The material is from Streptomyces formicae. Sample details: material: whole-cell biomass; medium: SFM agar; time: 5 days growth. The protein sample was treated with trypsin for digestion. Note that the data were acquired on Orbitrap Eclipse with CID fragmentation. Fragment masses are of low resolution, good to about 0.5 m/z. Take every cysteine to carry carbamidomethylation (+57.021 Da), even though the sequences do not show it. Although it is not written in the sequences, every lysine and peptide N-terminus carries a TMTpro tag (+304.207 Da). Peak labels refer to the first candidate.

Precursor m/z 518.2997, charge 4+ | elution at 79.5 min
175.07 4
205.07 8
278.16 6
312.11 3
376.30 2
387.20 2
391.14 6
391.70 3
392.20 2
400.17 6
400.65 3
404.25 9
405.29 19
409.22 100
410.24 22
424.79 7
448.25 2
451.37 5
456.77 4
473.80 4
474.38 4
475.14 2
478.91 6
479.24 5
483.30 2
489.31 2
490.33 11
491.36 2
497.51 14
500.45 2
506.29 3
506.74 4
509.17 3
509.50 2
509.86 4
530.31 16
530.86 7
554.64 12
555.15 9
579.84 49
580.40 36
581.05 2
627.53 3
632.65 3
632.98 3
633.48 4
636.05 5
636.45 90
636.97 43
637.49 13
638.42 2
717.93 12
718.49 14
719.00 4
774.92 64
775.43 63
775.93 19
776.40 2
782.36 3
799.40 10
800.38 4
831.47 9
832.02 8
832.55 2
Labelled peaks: y1 = 175.07, y2 = 312.11, y3 = 409.22, y6 = 799.40, y7²⁺ = 456.77, y8²⁺ = 506.29, b1 = 376.30, b7²⁺ = 530.31, b8²⁺ = 579.84, b10²⁺ = 717.93, b11²⁺ = 774.92, b12²⁺ = 831.47, y5 or b9²⁺ = 636.45, y3 M+1 = 410.24, y6 M+1 = 800.38
Proposed sequence: ADRDALLVLYNIPHR (0.99)
PTMs: only the fixed ones; Elemental formula: C87[13C]7H153N25[15N]2O25; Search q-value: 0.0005